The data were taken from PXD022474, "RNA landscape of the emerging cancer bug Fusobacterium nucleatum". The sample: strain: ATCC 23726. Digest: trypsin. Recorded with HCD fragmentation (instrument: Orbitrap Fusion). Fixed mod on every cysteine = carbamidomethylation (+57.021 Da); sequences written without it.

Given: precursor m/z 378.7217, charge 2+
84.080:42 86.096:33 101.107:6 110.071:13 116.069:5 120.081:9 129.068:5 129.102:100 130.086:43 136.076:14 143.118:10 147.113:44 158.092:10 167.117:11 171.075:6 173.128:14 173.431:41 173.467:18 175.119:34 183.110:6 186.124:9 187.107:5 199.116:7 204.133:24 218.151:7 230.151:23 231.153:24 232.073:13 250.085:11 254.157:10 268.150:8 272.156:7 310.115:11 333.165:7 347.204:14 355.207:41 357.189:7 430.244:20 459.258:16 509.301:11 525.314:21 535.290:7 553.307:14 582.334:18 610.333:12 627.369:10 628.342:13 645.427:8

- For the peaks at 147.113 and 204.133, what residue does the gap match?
  The gap amounts to 57.020; the matching residue is glycine (G) at residue mass 57.021.

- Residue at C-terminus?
  Lysine (K).

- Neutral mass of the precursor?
  From (m/z − 1.00728) × 2 we get 755.429 Da.

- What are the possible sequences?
  1. [+42.0106]-RVGPTGK (0.85)

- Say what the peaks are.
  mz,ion
84.080,immonium K-NH3
101.107,immonium K
129.102,y1-H2O
130.086,y1-NH3
147.113,y1
186.124,y2-H2O
187.107,y2-NH3
199.116,b1
204.133,y2
268.150,b5-H2O++
355.207,b3
459.258,y5
525.314,a5
535.290,b5-H2O
553.307,b5
582.334,a6
610.333,b6